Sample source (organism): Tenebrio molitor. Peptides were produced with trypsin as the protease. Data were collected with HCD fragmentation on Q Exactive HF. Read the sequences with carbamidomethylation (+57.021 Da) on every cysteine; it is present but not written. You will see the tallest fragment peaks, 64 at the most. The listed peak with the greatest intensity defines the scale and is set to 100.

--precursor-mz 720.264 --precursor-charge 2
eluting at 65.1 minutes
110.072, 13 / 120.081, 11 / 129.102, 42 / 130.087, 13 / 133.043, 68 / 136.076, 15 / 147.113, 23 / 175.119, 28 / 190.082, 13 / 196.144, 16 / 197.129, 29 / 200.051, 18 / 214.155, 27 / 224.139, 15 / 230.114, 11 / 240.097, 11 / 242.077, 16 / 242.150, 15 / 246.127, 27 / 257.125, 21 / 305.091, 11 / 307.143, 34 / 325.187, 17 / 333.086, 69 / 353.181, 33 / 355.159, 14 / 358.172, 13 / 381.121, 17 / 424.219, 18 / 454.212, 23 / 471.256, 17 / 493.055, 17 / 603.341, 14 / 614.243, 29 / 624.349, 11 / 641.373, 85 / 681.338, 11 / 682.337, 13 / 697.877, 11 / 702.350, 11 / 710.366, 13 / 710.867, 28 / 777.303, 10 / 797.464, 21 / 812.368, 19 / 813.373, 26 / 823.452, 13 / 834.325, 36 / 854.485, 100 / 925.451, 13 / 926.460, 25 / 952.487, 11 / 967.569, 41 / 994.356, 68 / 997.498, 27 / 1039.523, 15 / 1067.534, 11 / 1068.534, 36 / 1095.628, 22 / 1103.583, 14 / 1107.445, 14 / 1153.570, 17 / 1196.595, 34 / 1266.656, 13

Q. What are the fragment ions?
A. y1 (147.11), y2 (307.14), y3 (454.21), y4 (614.24), y5 (777.30), y6 (834.33), y7 (994.36), y8 (1107.45), b3 (333.09), y1-H2O (129.10), y1-NH3 (130.09), a3 (305.09), internal CGY (381.12), Imm-F (120.08), Imm-C(cam) (133.04), Imm-Y (136.08)

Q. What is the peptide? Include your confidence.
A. GDCICGYCFCK, 0.99